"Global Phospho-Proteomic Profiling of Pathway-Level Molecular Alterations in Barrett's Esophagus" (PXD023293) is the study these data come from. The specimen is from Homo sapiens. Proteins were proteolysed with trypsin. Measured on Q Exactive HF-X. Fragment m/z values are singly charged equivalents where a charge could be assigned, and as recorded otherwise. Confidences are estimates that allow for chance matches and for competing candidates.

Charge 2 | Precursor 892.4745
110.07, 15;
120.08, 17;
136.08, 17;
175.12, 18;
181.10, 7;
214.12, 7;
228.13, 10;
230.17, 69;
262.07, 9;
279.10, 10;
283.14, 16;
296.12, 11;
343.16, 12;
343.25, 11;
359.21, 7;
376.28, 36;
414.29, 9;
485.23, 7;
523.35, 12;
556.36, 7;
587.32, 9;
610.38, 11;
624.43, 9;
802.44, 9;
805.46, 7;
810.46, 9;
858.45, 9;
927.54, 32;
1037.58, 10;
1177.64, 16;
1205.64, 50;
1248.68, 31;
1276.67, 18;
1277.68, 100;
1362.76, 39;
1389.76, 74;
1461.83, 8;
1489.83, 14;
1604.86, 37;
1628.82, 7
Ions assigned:
296.12	y2
359.21	b1
587.32	b3
858.45	b5
1205.64	b8
1276.67	b9
1389.76	b10
279.10	y2-NH3
1177.64	a8
1248.68	a9
120.08	imm(F)
136.08	imm(Y)
230.17	cleaved tag
Likeliest peptide: (+229.16)-ELDRDTVFALVNY (prob. 99%)
Modified residues: a TMT 6/10/11-plex tag on the N-terminus
Calculated monoisotopic mass: 1782.9355 Da
Matched intensity: 42%
Backbone bonds with an ion: 7 of 12
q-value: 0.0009
Protein match: Alpha-1-antitrypsin (SERPINA1, P01009)
Location: 199-211
Organism: Homo sapiens
Stretches of unproven order: L2-D3, R4-D5, T6-F8, N12-Y13